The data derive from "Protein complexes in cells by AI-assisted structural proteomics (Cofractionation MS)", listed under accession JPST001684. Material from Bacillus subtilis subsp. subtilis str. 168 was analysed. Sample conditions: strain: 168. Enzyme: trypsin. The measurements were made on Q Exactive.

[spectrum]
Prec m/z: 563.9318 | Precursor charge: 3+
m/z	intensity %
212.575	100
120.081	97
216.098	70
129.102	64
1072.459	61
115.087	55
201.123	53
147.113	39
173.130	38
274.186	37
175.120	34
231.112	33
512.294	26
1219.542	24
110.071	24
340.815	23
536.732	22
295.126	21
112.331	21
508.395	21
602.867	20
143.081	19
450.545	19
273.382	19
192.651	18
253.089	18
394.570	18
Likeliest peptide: MDTYFDSVIDNLTR
Match probability: 60%
Other contenders: something unlisted - 40%
Neutral mass: 1688.774 Da
Fragment matches: 120.081 (immonium F); 175.120 (y1); 1072.459 (b9)